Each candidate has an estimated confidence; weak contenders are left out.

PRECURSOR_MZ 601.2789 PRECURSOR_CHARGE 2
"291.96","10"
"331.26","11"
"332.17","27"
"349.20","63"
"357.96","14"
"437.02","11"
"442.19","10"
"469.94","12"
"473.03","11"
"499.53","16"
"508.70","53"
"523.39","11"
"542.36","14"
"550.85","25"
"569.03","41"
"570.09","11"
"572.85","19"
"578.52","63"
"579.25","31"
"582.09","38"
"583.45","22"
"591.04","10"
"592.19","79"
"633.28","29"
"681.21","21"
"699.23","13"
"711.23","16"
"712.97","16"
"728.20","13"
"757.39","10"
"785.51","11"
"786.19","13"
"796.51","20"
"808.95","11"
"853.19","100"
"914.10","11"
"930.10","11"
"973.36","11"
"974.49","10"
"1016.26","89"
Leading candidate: NAYGYESEIR
Reliability: firm, 99%
Precursor error: +1.8 ppm | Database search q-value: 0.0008 | Protein: ATP-binding cassette subfamily F protein 3 (C8U37_1329, A0A2T5I8A9) | Position in protein: 138-147 | Neutral mass: 1200.543 Da
Interpreted peaks:
b3-NH3 332.17
b3 349.20
y8 2+ 508.70
b5 569.03
b5 isotope 570.09
parent-H2O 2+ 592.19
y5 633.28
b6-NH3 681.21
y6 796.51
y7 853.19
b8 914.10
y8 1016.26

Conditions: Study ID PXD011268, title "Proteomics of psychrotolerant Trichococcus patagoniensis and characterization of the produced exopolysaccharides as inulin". Organism(s): Trichococcus patagoniensis. Cells lysed by French press; 40 µg protein run briefly on SDS gel, Coomassie stained, reduced and carbamidomethylated, cut into 4 slices, in-gel trypsin digestion; nanoLC–LTQ-Orbitrap XL MS/MS. Recorded for this sample: strain: DSM 18806T; material: cells; treatment: growth at 30 °C; extract: French press lysate, in-gel tryptic digest; fraction: gel slice a. Proteins were subjected to digestion with trypsin. The method of fragmentation was CID. Fragment tolerance: 0.5 m/z.